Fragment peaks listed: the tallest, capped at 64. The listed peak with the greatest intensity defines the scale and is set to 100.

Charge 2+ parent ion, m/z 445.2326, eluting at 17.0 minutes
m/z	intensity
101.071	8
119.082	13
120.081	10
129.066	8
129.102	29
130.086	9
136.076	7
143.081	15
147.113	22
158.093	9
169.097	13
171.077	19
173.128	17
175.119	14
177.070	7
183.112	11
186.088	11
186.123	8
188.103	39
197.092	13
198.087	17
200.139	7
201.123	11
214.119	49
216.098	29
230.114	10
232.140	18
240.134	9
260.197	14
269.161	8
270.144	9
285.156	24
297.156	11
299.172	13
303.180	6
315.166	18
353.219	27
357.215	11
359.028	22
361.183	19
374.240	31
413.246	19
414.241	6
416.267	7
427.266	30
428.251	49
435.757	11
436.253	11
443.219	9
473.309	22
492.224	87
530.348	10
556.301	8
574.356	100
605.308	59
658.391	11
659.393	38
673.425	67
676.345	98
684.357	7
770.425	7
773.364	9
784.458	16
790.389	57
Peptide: VNALMEGR
Probability: 0.99
Modified residues: none
Bond coverage: 7 of 7
Residues the ladder does not order: none
Fragment matches:
101.071	8	?
119.082	13	?
120.081	10	?
129.066	8	?
129.102	29	?
130.086	9	?
136.076	7	?
143.081	15	?
147.113	22	?
158.093	9	y1-NH3
169.097	13	?
171.077	19	?
173.128	17	?
175.119	14	y1
177.070	7	?
183.112	11	?
186.088	11	?
186.123	8	a2
188.103	39	?
197.092	13	b2-NH3
198.087	17	?
200.139	7	?
201.123	11	?
214.119	49	b2
216.098	29	?
230.114	10	?
232.140	18	y2
240.134	9	?
260.197	14	?
269.161	8	?
270.144	9	?
285.156	24	b3
297.156	11	?
299.172	13	internal NAL
303.180	6	?
315.166	18	?
353.219	27	?
357.215	11	?
359.028	22	?
361.183	19	y3
374.240	31	?
413.246	19	?
414.241	6	?
416.267	7	?
427.266	30	?
428.251	49	?
435.757	11	?
436.253	11	?
443.219	9	?
473.309	22	?
492.224	87	y4
530.348	10	?
556.301	8	?
574.356	100	?
605.308	59	y5
658.391	11	?
659.393	38	?
673.425	67	?
676.345	98	y6
684.357	7	?
770.425	7	?
773.364	9	y7-NH3
784.458	16	?
790.389	57	y7
Probable co-eluting peptide: NTVTVNLK, charge 2, m/z 444.76; its peaks: y1 147.113, b2 216.098, y2 260.197, b3 315.166, y3 374.240, y4 473.309, y5 574.356, y6 673.425

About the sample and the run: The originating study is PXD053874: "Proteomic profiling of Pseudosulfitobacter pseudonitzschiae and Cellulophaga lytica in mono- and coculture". Organisms in this study: Cellulophaga lytica and Pseudosulfitobacter pseudonitzschiae. The study examines how coculture on agar affects the proteomes of the marine bacteria Pseudosulfitobacter pseudonitzschiae SW and Cellulophaga lytica PlyA2, which interact through microbial hitchhiking. Monocultures of each strain and cocultures were grown on rich marine agar, with four biological replicate plates per condition, and analysed by label-free shotgun proteomics. Cells harvested from RMAR agar plates, lysed in SDS/DTT buffer by sonication, digested using protein aggregation capture on microparticles; nano-LC (nLC1000) Orbitrap Exploris 480 data-dependent MS/MS, label-free quantification with MaxQuant. Experimental condition: material: cells from agar colonies; medium: RMAR agar (1.2% agar). Digestion protease: trypsin. Setup: Orbitrap Exploris 480, HCD.